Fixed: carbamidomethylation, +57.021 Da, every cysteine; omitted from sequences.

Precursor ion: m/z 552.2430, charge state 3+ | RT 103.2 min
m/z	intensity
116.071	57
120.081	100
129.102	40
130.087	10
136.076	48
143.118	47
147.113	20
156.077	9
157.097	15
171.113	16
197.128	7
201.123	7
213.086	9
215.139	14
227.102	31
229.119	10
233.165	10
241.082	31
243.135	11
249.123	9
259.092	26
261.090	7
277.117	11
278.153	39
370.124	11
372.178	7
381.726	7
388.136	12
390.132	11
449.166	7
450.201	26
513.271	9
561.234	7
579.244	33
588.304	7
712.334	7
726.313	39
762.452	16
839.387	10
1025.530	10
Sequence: GLEEEEELFEGDMK
P(correct): 0.50
Could also be: GIEEEEELFEGDMK (prob. 0.50)
I/L variants: identical fragment masses.
Annotation (first sequence): 120.081 is imm F, 129.102 is y1-H2O, 130.087 is y1-NH3, 143.118 is a2, 147.113 is y1, 171.113 is b2, 215.139 is internal-LE-CO, 241.082 is internal-EE-H2O, 243.135 is internal-LE, 249.123 is internal-FE-CO, 259.092 is internal-EE, 277.117 is internal-FE, 278.153 is y2, 370.124 is internal-EEE-H2O, 372.178 is internal-LEE, 388.136 is internal-EEE, 449.166 is internal-FEGD, 450.201 is y4, 561.234 is y5-H2O, 579.244 is y5, 726.313 is y6

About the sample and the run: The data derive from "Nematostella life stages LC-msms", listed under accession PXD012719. Sample from Nematostella vectensis. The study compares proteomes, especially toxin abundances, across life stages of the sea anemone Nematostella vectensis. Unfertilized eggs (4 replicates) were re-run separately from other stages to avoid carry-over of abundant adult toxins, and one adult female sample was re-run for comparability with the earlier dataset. Peptides were produced with trypsin as the protease. Acquisition: HCD on Q Exactive.